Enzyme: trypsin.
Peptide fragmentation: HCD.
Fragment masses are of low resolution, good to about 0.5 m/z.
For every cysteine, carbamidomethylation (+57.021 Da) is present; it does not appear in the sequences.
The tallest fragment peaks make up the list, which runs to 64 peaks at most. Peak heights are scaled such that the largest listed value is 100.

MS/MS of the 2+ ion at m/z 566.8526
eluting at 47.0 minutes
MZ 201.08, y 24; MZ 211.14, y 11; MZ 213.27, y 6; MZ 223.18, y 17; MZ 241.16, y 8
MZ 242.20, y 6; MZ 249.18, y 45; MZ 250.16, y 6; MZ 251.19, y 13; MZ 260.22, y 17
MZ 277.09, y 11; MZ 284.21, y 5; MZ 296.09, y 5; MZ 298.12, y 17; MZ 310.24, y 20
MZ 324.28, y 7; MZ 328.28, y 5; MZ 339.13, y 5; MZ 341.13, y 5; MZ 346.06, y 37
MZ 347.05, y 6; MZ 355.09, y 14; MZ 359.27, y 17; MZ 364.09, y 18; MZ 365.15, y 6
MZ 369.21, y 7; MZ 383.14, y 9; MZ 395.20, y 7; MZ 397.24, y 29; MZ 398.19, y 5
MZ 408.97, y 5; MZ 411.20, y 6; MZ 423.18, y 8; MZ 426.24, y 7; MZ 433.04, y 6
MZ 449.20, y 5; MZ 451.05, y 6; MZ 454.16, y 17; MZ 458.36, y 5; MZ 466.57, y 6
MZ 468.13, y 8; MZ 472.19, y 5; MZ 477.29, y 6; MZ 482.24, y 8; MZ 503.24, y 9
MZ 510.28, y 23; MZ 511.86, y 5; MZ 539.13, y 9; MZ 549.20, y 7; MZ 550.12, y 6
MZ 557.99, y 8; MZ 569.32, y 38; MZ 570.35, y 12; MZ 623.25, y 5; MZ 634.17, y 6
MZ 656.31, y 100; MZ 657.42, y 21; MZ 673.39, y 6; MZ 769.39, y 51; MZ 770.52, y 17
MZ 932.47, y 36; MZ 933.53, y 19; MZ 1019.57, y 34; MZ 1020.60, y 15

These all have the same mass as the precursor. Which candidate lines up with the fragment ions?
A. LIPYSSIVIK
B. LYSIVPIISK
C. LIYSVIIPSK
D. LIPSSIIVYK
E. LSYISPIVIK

The answer is E. The b and y ion matches total 7 for A, 10 for B, 6 for C, 7 for D and 14 for E.

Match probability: 0.99
Annotation:
| m/z | ion |
|---|---|
| 656.31 | y6+ |
| 769.39 | y7+ |
| 569.32 | y5+ |
| 346.06 | b3-H2O+ |
| 932.47 | y8+ |
| 1019.57 | y9+ |
| 201.08 | b2+ |
| 510.28 | y9++ |
| 657.42 | y6+ iso1 |
| 933.53 | y8+ iso1 |
| 364.09 | b3+ |
| 359.27 | y3+ |
| 454.16 | y4-H2O+ |
| 770.52 | y7+ iso1 |
| 260.22 | y2+ |
| 1020.60 | y9+ iso1 |
| 570.35 | y5+ iso1 |
| 365.15 | b3+ iso1 |
| 477.29 | b4+ |
| 341.13 | y3-H2O+ |
| 472.19 | y4+ |
| 449.20 | a4+ |